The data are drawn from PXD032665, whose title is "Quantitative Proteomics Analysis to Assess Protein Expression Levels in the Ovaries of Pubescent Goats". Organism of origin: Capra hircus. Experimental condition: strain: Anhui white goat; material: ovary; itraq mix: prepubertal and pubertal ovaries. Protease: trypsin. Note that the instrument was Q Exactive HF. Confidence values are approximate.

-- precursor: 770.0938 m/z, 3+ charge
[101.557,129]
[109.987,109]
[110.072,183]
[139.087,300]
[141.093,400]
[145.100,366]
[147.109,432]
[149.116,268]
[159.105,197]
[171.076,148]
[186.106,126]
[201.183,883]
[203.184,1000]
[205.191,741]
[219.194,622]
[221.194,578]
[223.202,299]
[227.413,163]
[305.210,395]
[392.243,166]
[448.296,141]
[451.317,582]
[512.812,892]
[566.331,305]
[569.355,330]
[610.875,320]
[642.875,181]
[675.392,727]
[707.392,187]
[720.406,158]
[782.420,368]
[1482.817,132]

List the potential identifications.
1. [iTRAQ8plex]-SK[iTRAQ8plex]AELM[Oxidation]EISEDK[iTRAQ8plex]	99%

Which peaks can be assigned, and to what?
| m/z | ion |
|---|---|
| 451.317 | y1 |
| 782.420 | y4 |
| 392.243 | b1 |
| 448.296 | b3++ |
| 512.812 | b4++ |
| 569.355 | b5++ |
| 642.875 | b6++ |
| 707.392 | b7++ |
| 305.210 | whole tag |